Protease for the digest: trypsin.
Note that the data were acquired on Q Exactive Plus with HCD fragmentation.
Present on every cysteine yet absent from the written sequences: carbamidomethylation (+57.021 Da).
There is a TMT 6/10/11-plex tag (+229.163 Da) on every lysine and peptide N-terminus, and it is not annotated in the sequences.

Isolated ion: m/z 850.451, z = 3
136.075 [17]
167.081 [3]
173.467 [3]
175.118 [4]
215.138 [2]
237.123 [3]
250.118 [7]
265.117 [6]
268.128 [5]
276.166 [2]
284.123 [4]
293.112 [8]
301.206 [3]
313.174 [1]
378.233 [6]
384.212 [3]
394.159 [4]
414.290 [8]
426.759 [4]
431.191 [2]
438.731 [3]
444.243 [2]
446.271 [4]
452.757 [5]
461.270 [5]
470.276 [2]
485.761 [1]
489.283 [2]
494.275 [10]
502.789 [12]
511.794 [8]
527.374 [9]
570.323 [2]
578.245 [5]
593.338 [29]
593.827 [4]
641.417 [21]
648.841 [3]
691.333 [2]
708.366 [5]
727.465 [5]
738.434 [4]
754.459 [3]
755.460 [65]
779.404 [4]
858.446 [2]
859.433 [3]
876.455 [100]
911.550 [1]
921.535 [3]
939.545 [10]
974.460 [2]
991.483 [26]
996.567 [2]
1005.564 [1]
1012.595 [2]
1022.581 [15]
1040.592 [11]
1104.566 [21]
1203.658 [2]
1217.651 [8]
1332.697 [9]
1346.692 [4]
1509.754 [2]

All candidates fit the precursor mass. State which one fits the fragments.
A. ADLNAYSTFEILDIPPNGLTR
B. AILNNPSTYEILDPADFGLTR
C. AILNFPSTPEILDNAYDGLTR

Final answer: B, AILNNPSTYEILDPADFGLTR.

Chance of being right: 99%
Fragment annotation: 136.08 = imm Y, 175.12 = y1, 215.14 = int LT, 237.12 = int TY-CO, 265.12 = int TY, 276.17 = y2, 284.12 = int DPA, 293.11 = int YE, 301.21 = b1, 394.16 = int TYE, 414.29 = b2, 431.19 = int PADF, 438.73 = y8++, 446.27 = y4, 527.37 = b3, 578.25 = int PSTYE, 593.34 = y5, 641.42 = b4, 691.33 = y6-NH3, 708.37 = y6, 727.47 = a5, 738.43 = b5-NH3, 755.46 = b5, 779.40 = y7, 858.45 = y8-H2O, 859.43 = y8-NH3, 876.46 = y8, 911.55 = a7, 921.54 = b7-H2O, 939.55 = b7, 974.46 = y9-NH3, 991.48 = y9, 1012.60 = a8, 1022.58 = b8-H2O, 1040.59 = b8, 1104.57 = y10, 1203.66 = b9, 1217.65 = y11, 1332.70 = b10, 1346.69 = y12, 1509.75 = y13